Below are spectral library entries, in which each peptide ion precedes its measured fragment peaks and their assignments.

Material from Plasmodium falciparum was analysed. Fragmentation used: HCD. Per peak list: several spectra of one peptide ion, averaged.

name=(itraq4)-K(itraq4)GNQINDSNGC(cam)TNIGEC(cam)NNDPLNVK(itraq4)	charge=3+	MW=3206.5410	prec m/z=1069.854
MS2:
110.072 (26); 127.088 (6); 129.103 (4); 133.044 (7) C(cam) immonium; 136.077 (12); 145.109 (29) whole tag
145.115 (7); 158.057 (10); 172.073 (5) int. GN; 175.120 (9); 184.073 (6) int. SN-H2O; 200.141 (6) int. IN-CO
202.084 (5) int. SN; 212.068 (10); 216.100 (7) int. TN; 216.183 (7); 228.136 (7) int. IN; 228.183 (14)
229.095 (16) int. NN; 230.079 (8) int. ND; 244.179 (12); 252.111 (4); 291.217 (100) y1; 301.201 (6)
309.085 (5); 325.189 (10) int. PLN; 326.112 (8); 343.139 (4); 343.249 (6); 344.723 (5)
358.721 (11) b4 2+; 390.286 (24) y2; 404.302 (13); 405.261 (8); 458.277 (17); 472.286 (6) b6 2+
487.305 (4) y3-NH3; 504.154 (5) int. C(cam)NND; 504.330 (22) y3; 518.346 (10); 529.800 (19) b7 2+; 572.322 (7)
588.377 (9) b3; 617.414 (5) y4; 630.335 (9) b9 2+; 632.389 (4); 658.849 (10) b10 2+; 686.366 (11)
693.360 (6); 697.444 (6) y5-NH3; 714.470 (61) y5; 716.431 (22) b4; 724.867 (6); 801.524 (5) a5
829.517 (13) b5; 833.436 (6); 837.901 (5) b13-NH3 2+; 846.411 (9) b13 2+; 877.477 (6); 943.563 (8) b6
1058.593 (13) b7; 1062.509 (7); 1079.536 (9); 1194.568 (5)
Estimated confidence: high

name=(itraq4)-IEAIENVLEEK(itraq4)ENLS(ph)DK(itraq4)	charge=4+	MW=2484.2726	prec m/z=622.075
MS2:
127.087 (3); 133.086 (5); 136.076 (46); 145.109 (32) whole tag; 159.092 (16); 186.124 (6)
201.088 (4) int. EA; 207.113 (4); 215.140 (5) int. IE-CO; 226.083 (11) int. EN-H2O; 228.183 (12); 230.199 (6) a1
243.135 (5) int. IE; 244.093 (6) int. EN; 246.194 (4); 258.194 (10) b1; 280.130 (7); 291.216 (100) y1
301.200 (4); 382.221 (4); 387.237 (21) b2; 388.234 (7) y2-H2O; 402.248 (8) int. EK(itraq4); 405.259 (17)
406.240 (9) y2; 430.280 (5) a3; 459.278 (18); 475.265 (14) y3-H3PO4; 481.290 (6); 503.261 (4)
513.281 (4) int. EEK(itraq4)-H2O; 531.292 (6) int. EEK(itraq4); 543.365 (9) a4; 552.321 (20) y7-H3PO4 2+; 571.360 (45) b4; 588.349 (8) y4-H3PO4
591.340 (10); 607.837 (9); 616.843 (19) y8-H3PO4 2+; 644.377 (3) int. LEEK(itraq4); 648.289 (4); 660.334 (3) int. EEK(itraq4)E
663.848 (4); 672.358 (19); 681.364 (32) y9-H3PO4 2+; 700.403 (37) b5; 702.397 (8) y5-H3PO4; 706.366 (4)
737.906 (32) y10-H3PO4 2+; 751.376 (5); 763.388 (8); 768.401 (7); 773.422 (3); 786.456 (3) a6
813.428 (5); 814.446 (35) b6; 822.416 (4); 831.436 (5) y6-H3PO4; 839.442 (4); 866.380 (4)
887.460 (3); 1071.509 (3); 1184.596 (3); 1330.702 (3)
Estimated confidence: high

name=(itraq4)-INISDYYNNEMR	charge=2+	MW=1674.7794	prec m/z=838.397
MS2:
110.071 (13); 136.075 (42) Y immonium; 145.109 (45) whole tag; 148.826 (11); 148.892 (14); 148.898 (20)
148.905 (42); 148.924 (38); 148.931 (25); 148.937 (16); 148.943 (15); 148.949 (11)
148.961 (11); 158.092 (14) y1-NH3; 163.119 (14); 175.118 (34) y1; 212.066 (11); 226.081 (12)
226.118 (12); 228.182 (12); 258.193 (11) b1; 291.214 (100); 306.159 (34) y2; 372.236 (37) b2
378.247 (22); 388.268 (47); 392.261 (16); 404.300 (13); 449.283 (26); 457.325 (69) a3
468.253 (12); 483.779 (11); 485.321 (38) b3; 505.156 (11); 531.253 (40); 548.767 (37)
554.342 (23) b4-H2O; 562.367 (23); 568.831 (22); 572.352 (14) b4; 588.384 (29); 589.385 (30)
605.312 (18); 611.818 (12); 644.335 (20); 646.255 (13) y5-NH3; 663.287 (24) y5; 669.369 (12) b5-H2O
678.372 (15); 687.378 (63) b5; 734.320 (13); 768.484 (12); 815.944 (13); 826.352 (23) y6
829.890 (24) precursor-NH3 2+; 832.745 (13); 833.394 (14); 840.481 (13); 850.444 (15) b6; 911.081 (11)
989.414 (72) y7; 1104.441 (11) y8; 1191.468 (14) y9; 1439.591 (11)
Estimated confidence: high

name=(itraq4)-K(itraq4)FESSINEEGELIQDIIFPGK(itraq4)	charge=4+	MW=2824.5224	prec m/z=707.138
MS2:
143.082 (12); 145.109 (17) whole tag; 161.092 (18); 169.097 (26); 173.129 (15); 173.519 (20)
179.065 (20); 189.087 (30); 201.124 (22); 209.104 (12); 219.134 (72); 223.146 (12) y3 2+
244.093 (15); 270.145 (57) int. SSI-H2O; 282.168 (43); 288.156 (14) int. SSI; 291.215 (19) y1; 298.140 (19)
306.166 (13); 346.697 (15); 348.237 (14) y2; 357.178 (14) int. INE; 395.253 (100); 420.230 (15)
445.290 (67) y3; 461.748 (16); 470.755 (16); 528.244 (12); 554.802 (12); 563.341 (15)
592.359 (28) y4; 612.330 (17) b8 2+; 648.371 (15); 662.377 (19); 668.707 (14); 672.863 (20)
676.853 (15) b9 2+; 692.385 (59); 697.899 (20); 705.360 (17) b10 2+; 705.440 (13) y5; 717.394 (24)
732.410 (22); 741.416 (12); 755.087 (18); 769.883 (58) b11 2+; 778.769 (25); 801.775 (31)
807.778 (19); 825.466 (15); 826.421 (25) b12 2+; 839.454 (25); 863.809 (12); 864.475 (29)
919.540 (13); 922.492 (24); 935.008 (15); 940.506 (17); 970.525 (14); 1005.024 (19)
1014.543 (12) y17-H2O 2+; 1098.084 (13); 1108.589 (17) b17-H2O 2+; 1207.653 (17)
Estimated confidence: high

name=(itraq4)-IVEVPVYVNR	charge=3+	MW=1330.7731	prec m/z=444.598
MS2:
110.072 (6); 136.076 (41) Y immonium; 141.103 (2); 145.109 (33) whole tag; 149.045 (4); 157.072 (4)
158.093 (6) y1-NH3; 167.056 (5); 169.098 (1); 169.134 (27) int. VP-CO; 173.129 (4); 175.120 (28) y1
183.114 (6); 187.109 (3); 187.145 (3); 197.129 (12) int. VP; 199.181 (2); 201.124 (4)
212.104 (2); 213.088 (1); 214.120 (5) int. VN; 215.140 (2); 216.146 (2); 225.044 (3)
229.131 (1); 230.199 (14) a1; 235.145 (16) int. VY-CO; 238.083 (3); 254.126 (2); 255.110 (7)
258.194 (36) b1; 263.140 (9) int. VY; 272.137 (20) y2-NH3; 289.163 (12) y2; 291.216 (40); 301.201 (2)
341.020 (8); 348.238 (16); 354.178 (3); 357.263 (17) b2; 359.030 (22); 360.193 (4) int. PVY
371.205 (5) y3-NH3; 388.232 (25) y3; 402.251 (1); 404.300 (2); 405.211 (3); 448.233 (3)
458.312 (11) a3; 461.323 (6); 466.244 (3); 484.303 (6); 486.307 (100) b3; 518.296 (2)
534.269 (6) y4-NH3; 551.296 (84) y4; 557.381 (6) a4; 571.324 (19); 572.325 (61); 585.376 (47) b4
610.372 (1); 650.365 (26) y5; 744.444 (4); 747.418 (16) y6
Estimated confidence: high